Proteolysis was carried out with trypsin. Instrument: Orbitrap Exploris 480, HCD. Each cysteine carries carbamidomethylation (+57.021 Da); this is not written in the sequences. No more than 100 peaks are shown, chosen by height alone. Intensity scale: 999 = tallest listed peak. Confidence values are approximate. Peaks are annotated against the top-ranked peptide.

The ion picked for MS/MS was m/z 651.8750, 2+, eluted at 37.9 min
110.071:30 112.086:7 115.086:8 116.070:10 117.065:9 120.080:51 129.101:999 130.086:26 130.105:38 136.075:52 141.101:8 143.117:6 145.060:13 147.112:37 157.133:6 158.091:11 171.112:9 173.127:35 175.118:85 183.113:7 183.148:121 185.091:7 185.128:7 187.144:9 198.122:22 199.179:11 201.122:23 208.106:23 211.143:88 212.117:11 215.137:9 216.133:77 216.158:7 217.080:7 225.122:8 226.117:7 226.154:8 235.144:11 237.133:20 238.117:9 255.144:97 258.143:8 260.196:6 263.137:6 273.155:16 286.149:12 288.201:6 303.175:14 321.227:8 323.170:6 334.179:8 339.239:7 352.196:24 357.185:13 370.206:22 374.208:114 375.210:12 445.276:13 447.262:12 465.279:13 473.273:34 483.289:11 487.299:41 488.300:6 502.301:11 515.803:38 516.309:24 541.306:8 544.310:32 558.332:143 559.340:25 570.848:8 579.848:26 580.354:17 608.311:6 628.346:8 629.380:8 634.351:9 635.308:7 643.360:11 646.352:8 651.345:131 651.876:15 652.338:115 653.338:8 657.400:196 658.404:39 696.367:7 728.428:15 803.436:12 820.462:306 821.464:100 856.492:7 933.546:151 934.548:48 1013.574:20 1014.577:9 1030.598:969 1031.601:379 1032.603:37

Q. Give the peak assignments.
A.
112.086 imm(R-NH3)
117.065 a2
136.075 imm(Y)
143.117 VA-CO internal
145.060 b2
157.133 AL-CO internal
158.091 y1-NH3
171.112 VA internal
175.118 y1
183.148 PL-CO internal
185.128 AL internal
198.122 SK-H2O internal
211.143 PL internal
216.133 SK internal
226.154 KP internal
235.144 YV-CO internal
255.144 b3-H2O
263.137 YV internal
273.155 b3
286.149 y2-NH3
303.175 y2
339.239 KPL internal
352.196 b4-H2O
357.185 y3-NH3
370.206 b4
374.208 y3
375.210 y3 M+1
473.273 PLYV internal
483.289 b5
487.299 y4
488.300 y4 M+1
502.301 KPLY internal
515.803 y9 2+
516.309 y9 2+ M+1
541.306 y5-NH3
544.310 PLYVA internal
558.332 y5
559.340 y5 M+1
579.848 y10 2+
580.354 y10 2+ M+1
628.346 b6-H2O
643.360 precursor-NH3 2+
646.352 b6
651.876 precursor 2+
657.400 y6
658.404 y6 M+1
803.436 y7-NH3
820.462 y7
821.464 y7 M+1
933.546 y8
934.548 y8 M+1
1013.574 y9-NH3
1014.577 y9-NH3 M+1
1030.598 y9
1031.601 y9 M+1
1032.603 y9 M+2

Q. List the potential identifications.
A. GSKPLYVALAQR
Assignment confidence: 99%